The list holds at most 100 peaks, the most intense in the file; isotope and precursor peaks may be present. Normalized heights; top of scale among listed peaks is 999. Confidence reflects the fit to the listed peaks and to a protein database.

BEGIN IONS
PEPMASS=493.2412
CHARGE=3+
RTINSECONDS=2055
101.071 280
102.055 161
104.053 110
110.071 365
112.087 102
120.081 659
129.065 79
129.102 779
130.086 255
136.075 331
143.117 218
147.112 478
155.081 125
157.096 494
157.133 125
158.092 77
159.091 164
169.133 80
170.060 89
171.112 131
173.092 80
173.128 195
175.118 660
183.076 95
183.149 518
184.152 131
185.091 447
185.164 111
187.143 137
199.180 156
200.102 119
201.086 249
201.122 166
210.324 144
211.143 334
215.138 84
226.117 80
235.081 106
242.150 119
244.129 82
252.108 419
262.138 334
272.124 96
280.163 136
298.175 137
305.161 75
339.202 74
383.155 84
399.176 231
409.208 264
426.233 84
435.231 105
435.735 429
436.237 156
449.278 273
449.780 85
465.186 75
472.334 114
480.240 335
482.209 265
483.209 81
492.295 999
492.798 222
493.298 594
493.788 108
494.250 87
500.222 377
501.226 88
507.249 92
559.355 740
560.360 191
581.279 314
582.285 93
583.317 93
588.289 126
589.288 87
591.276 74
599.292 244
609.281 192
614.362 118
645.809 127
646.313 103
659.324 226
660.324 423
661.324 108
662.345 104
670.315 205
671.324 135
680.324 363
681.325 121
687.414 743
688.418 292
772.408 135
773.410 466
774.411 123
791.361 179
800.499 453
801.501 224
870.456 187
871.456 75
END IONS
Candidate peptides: {"NHFTVAQAEAFDK": "99%"}
PTMs: none
Bond coverage: 10 of 12
Precursor neutral mass: 1476.702 Da
Order not shown by the fragments: N1-H2, A6-Q7
What each peak is:
147.112,y1
262.138,y2
409.208,y3
480.240,y4
609.281,y5
680.324,y6
252.108,b2
399.176,b3
500.222,b4
599.292,b5
129.102,y1-18
130.086,y1-17
244.129,y2-18
591.276,y5-18
791.361,y7-17
235.081,b2-17
482.209,b4-18
581.279,b5-18
272.124,internal-AEA
101.071,immonium Q
102.055,immonium E
110.071,immonium H
120.081,immonium F
483.209,b4-18 13C
501.226,b4 13C
582.285,b5-18 13C
681.325,y6 13C

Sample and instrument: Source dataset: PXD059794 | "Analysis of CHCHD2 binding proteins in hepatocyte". The sample was sourced from Mus musculus. Adenoviral human CHCHD2 overexpression in primary mouse hepatocytes; lysate precleared with protein A/G agarose, immunoprecipitated with anti-CHCHD2 or rabbit IgG, eluted in SDS loading buffer at 95°C; LC-MS/MS on Q Exactive HF. Sample details: material: primary hepatocytes; genotype: overexpression of human CHCHD2 (adenovirus); extract: co-immunoprecipitation eluate. Protein cleavage by trypsin. The instrument used was Q Exactive HF.